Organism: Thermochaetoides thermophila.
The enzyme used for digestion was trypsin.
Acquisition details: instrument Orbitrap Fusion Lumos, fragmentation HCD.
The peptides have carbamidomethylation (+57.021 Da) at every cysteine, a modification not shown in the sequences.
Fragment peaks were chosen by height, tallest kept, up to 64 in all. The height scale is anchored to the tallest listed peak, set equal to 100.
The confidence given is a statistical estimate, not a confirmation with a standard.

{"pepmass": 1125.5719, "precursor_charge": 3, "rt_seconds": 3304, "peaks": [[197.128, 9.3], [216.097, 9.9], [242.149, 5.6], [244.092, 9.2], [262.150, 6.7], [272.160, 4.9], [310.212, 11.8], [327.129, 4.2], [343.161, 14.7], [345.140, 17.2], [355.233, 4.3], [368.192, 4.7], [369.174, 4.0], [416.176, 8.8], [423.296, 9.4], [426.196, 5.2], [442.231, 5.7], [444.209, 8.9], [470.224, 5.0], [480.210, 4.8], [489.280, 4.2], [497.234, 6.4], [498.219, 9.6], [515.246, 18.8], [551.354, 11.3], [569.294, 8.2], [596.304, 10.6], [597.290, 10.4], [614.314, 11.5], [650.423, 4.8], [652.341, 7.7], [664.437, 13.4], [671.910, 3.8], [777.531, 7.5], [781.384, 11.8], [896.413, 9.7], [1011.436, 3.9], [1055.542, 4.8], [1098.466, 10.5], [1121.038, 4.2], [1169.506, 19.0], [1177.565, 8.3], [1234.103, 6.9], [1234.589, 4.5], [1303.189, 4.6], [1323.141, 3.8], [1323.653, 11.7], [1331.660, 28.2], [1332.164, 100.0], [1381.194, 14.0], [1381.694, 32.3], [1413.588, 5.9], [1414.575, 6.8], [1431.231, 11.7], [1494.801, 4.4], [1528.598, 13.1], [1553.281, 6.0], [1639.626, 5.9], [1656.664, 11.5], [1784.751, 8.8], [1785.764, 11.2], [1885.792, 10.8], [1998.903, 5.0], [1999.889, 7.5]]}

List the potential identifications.
VATNEVVPVLLQLLTKQDEDASDDEYNISR (firm, 99%)

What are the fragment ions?
262.150 y2+; 272.160 b3+; 310.212 int PVL; 327.129 int TNE-H2O; 343.161 int NEV; 345.140 int TNE; 355.233 int LLQ; 368.192 b4-H2O+; 369.174 b4-NH3+; 416.176 int ATNE; 423.296 int PVLL; 442.231 int NEVV; 444.209 int TNEV; 489.280 y4+; 497.234 b5-H2O+; 498.219 b5-NH3+; 515.246 b5+; 551.354 int PVLLQ; 596.304 b6-H2O+; 597.290 b6-NH3+; 614.314 b6+; 652.341 y5+; 664.437 int PVLLQL; 781.384 y6+; 896.413 y7+; 1011.436 y8+; 1098.466 y9+; 1169.506 y10+; 1323.141 y23-NH3++; 1323.653 y23-NH3++ isotope; 1331.660 y23++; 1381.194 y24++; 1381.694 y24++ isotope; 1413.588 y12+; 1528.598 y13+; 1639.626 y14-NH3+; 1656.664 y14+; 1784.751 y15+; 1785.764 y15+ isotope; 1885.792 y16+; 1998.903 y17+; 1999.889 y17+ isotope

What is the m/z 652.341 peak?
The ion y5+ gives the peak at m/z 652.341; it corresponds to the last 5 residues (YNISR), charge 1+.

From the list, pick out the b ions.
b3, b5 and b6.